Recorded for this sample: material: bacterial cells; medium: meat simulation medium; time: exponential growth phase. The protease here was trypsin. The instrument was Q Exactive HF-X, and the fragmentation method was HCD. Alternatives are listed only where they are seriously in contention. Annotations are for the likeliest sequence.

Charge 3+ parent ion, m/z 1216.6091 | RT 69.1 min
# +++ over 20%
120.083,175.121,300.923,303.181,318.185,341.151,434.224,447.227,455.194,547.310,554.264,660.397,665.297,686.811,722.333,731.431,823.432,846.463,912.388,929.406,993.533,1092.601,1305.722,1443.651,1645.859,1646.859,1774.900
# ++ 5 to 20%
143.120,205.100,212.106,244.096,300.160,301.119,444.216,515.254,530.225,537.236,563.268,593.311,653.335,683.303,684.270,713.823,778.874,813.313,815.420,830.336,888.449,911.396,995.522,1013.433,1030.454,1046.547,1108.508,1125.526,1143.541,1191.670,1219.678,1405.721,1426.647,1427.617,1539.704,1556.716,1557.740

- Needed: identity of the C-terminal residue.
  Arginine (R).

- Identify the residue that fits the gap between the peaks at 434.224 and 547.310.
  Measured gap 113.086 versus residue mass 113.084: a match to leucine or isoleucine (L/I).

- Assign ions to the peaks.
  175.121 -> y1, 303.181 -> y2, 434.224 -> y3, 547.310 -> y4, 660.397 -> y5, 731.431 -> y6, 846.463 -> y7, 993.533 -> y8, 1092.601 -> y9, 1191.670 -> y10, 1305.722 -> y11, 1645.859 -> y14, 823.432 -> y14^2+, 1774.900 -> y15, 1046.547 -> y18^2+, 244.096 -> b2, 301.119 -> b3, 530.225 -> b5, 830.336 -> b8, 929.406 -> b9, 1030.454 -> b10, 1143.541 -> b11, 1443.651 -> b14, 684.270 -> b7-NH3, 813.313 -> b8-NH3, 911.396 -> b9-H2O, 912.388 -> b9-NH3, 1013.433 -> b10-NH3, 1125.526 -> b11-H2O, 1539.704 -> b15-NH3, 205.100 -> internal FG, 212.106 -> internal PN, 300.160 -> internal DAI, 318.185 -> internal IFG, 341.151 -> internal EPN, 444.216 -> internal TLND, 447.227 -> internal DAIF, 455.194 -> internal PNEN, 554.264 -> internal PNENV, 653.335 -> internal PNENVV, 120.083 -> imm. F, 1646.859 -> y14 isotope

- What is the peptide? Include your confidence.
  QDGTQNGEVTLNDAIFGIEPNENVVFDAIIMQR
Conf.: almost certain
Other candidates: nothing close